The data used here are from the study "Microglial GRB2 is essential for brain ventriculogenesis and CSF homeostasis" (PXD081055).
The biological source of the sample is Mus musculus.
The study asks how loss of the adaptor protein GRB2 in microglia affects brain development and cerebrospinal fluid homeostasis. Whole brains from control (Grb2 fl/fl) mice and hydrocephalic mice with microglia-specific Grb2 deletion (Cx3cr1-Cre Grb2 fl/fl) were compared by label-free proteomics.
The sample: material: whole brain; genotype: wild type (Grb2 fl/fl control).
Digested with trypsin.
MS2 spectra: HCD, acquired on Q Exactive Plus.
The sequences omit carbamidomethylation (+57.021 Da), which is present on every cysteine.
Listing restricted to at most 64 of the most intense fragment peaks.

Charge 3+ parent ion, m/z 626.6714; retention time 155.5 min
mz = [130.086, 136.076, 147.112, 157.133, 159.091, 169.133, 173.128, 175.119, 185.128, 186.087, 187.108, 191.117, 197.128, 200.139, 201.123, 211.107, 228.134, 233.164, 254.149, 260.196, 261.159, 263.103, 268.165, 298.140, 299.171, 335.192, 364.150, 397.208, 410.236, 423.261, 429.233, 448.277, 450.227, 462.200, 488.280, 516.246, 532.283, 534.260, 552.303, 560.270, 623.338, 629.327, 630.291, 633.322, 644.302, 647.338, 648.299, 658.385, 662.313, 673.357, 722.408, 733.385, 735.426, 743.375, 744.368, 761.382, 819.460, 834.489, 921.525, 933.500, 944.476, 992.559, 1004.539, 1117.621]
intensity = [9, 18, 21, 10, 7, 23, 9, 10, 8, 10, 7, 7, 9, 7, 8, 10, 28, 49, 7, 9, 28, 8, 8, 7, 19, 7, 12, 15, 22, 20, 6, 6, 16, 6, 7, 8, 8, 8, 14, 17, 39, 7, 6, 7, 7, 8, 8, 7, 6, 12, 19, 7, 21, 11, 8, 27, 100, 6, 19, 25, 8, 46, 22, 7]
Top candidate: VQAFDSLLANPVAEYLK
Probability correct: 99%
Modified residues: none
Chemical formula: C87H136N20O26
Error: -0.6 ppm
Explained intensity: 65%
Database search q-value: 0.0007
Measured neutral mass: 1876.992 Da
Order not shown by the fragments: V1-Q2, F4-S6
Peak annotations:
y1-NH3+	130.086
imm(Y)	136.076
y1+	147.112
internal-LA-CO	157.133
internal-PV-CO	169.133
internal-SL-CO	173.128
internal-LA	185.128
internal-AN	186.087
internal-PV	197.128
a2+	200.139
internal-SL	201.123
b2-NH3+	211.107
b2+	228.134
y2+	260.196
internal-FD	263.103
internal-PVA	268.165
b3+	299.171
internal-AEY	364.150
internal-PVAE	397.208
y7++	410.236
y3+	423.261
internal-DSLL	429.233
internal-QAFD	462.200
y4+	552.303
internal-PVAEY	560.270
y5+	623.338
b6-H2O+	630.291
b6+	648.299
internal-PVAEYL	673.357
y6+	722.408
a7+	733.385
b7-H2O+	743.375
b7+	761.382
y7+	819.460
y8+	933.500
y9+	1004.539
y10+	1117.621